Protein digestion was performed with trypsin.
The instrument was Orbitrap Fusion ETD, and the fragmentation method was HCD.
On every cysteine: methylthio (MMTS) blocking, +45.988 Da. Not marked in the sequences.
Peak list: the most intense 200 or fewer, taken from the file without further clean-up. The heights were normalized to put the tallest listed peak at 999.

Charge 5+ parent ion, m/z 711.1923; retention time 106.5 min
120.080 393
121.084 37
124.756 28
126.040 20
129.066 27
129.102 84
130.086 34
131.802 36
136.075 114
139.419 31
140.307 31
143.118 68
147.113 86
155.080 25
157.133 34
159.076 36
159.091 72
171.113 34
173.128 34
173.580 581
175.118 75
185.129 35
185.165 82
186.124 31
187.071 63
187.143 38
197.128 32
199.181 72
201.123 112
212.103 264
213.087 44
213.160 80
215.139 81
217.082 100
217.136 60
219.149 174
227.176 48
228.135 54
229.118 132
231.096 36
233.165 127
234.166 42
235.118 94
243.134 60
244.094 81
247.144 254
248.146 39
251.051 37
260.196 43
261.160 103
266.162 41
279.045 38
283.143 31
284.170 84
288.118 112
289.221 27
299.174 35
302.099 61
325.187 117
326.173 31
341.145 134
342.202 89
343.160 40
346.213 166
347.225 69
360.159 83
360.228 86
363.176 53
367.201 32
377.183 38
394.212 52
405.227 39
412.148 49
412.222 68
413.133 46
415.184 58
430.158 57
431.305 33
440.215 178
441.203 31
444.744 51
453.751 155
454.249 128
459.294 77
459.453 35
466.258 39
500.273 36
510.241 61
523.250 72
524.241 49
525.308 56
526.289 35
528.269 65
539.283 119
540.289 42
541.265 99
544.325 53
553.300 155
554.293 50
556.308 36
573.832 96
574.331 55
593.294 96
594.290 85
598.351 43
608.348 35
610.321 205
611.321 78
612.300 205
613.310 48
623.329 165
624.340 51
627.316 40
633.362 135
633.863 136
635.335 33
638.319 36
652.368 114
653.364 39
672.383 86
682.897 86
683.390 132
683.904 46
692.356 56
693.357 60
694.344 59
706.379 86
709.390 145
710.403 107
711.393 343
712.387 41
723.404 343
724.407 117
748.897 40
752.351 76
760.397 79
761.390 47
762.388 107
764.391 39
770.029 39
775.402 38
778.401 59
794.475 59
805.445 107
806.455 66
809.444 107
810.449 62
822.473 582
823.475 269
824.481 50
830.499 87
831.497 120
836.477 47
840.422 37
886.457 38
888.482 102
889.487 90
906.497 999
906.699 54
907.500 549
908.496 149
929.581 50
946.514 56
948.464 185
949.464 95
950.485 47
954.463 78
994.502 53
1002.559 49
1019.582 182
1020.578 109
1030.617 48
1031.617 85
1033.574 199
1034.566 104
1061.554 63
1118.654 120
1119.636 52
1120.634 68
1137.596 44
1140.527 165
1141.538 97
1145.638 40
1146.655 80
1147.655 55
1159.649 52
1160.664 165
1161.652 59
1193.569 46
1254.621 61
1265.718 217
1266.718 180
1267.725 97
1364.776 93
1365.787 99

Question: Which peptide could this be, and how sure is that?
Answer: LPENVVAVPNLSEAVQDADLLVFVIPHQFIHK
Reliability: near certain, 98%

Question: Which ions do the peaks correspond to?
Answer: {"147.113": "y_1", "284.170": "y_2", "544.325": "y_4", "672.383": "y_5", "809.444": "y_6", "405.227": "y_6^2", "906.497": "y_7", "453.751": "y_7^2", "1019.582": "y_8", "1118.654": "y_9", "1265.718": "y_10", "633.362": "y_10^2", "1364.776": "y_11", "682.897": "y_11^2", "553.300": "b_5", "652.368": "b_6", "723.404": "b_7", "822.473": "b_8", "1033.574": "b_10", "1146.655": "b_11", "129.102": "y_1-H2O", "130.086": "y_1-NH3", "266.162": "y_2-H2O", "1002.559": "y_8-NH3", "635.335": "b_6-NH3", "706.379": "b_7-NH3", "805.445": "b_8-NH3", "525.308": "a_5", "794.475": "a_8", "288.118": "int(SEA)", "299.174": "int(AVQ)", "302.099": "int(DAD)", "325.187": "int(PNL)", "341.145": "int(PEN)", "342.202": "int(DLL)", "343.160": "int(ENV)", "346.213": "int(VFV)", "360.228": "int(LVF)", "363.176": "int(PHQ)", "412.222": "int(PNLS)", "415.184": "int(DADL)", "430.158": "int(QDAD)", "440.215": "int(PENV)", "459.294": "int(LVFV)", "539.283": "int(PENVV)", "541.265": "int(PNLSE)", "610.321": "int(PENVVA)", "612.300": "int(PNLSEA)", "623.329": "int(PHQFI)", "120.080": "Imm-F", "121.084": "Imm-F iso1", "454.249": "y_7^2 iso1", "540.289": "int(PENVV) iso1", "611.321": "int(PENVVA) iso1", "633.863": "y_10^2 iso1", "724.407": "b_7 iso1", "806.455": "b_8-NH3 iso1", "810.449": "y_6 iso1", "823.475": "b_8 iso1", "824.481": "b_8 iso2", "907.500": "y_7 iso1", "908.496": "y_7 iso2", "1020.578": "y_8 iso1", "1147.655": "b_11 iso1", "1266.718": "y_10 iso1", "1267.725": "y_10 iso2", "1365.787": "y_11 iso1"}

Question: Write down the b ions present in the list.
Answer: b5, b6, b7, b8, b10 and b11.

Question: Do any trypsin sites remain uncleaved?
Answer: None present.

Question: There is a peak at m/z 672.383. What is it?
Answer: The peak at m/z 672.383 is the ion y_5, which here means the last 5 residues (QFIHK), charge 1+.